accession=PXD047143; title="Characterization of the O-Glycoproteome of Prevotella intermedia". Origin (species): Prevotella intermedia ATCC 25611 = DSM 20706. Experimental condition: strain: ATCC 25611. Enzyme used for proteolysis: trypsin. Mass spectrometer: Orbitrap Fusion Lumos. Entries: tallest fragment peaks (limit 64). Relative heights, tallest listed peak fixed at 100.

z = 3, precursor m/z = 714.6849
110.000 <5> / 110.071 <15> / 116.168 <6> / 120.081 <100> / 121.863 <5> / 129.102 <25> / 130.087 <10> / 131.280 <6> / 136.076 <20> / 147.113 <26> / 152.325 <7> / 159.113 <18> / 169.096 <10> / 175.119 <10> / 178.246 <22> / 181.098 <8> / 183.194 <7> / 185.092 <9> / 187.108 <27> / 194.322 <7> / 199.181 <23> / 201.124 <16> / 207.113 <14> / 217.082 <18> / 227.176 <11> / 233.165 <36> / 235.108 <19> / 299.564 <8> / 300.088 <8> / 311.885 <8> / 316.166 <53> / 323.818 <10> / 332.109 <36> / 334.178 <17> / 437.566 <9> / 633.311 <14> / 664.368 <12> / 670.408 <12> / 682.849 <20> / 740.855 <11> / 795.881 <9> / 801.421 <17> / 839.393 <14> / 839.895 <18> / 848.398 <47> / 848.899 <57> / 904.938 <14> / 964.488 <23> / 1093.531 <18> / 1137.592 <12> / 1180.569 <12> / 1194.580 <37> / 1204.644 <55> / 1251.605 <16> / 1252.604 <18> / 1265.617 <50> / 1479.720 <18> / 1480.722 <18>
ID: VSFISEDVATEYHFE(me)NIK
Match confidence: 0.85
Other candidates: none of these (0.15)
PTMs: methylation on E15 | Formula: C98H144N22O32 | Theoretical neutral mass: 2141.0317 Da | Error: +0.5 ppm | Cleavages seen: 12 of 17 | Residues the ladder does not order: V1-S2, S5-E6, F14-I17
Ions assigned:
120.081: F immonium
848.899: y14(2+)+i
316.166: b3-H2O
1265.617: y10
848.398: y14(2+)
1194.580: y9
332.109: int. SED
187.108: b2
147.113: y1
129.102: y1-H2O
964.488: y7
136.076: Y immonium
682.849: y11(2+)
235.108: int. SF
1093.531: y8
1480.722: y12+i
217.082: int. SE
839.895: y14-H2O(2+)+i
159.113: a2
1479.720: y12
334.178: b3
801.421: y6
201.124: int. IS
110.071: H immonium
207.113: int. SF-CO
633.311: y10(2+)
839.393: y14-H2O(2+)
904.938: y15(2+)
664.368: y5
169.096: b2-H2O
130.087: y1-NH3
795.881: y13-H2O(2+)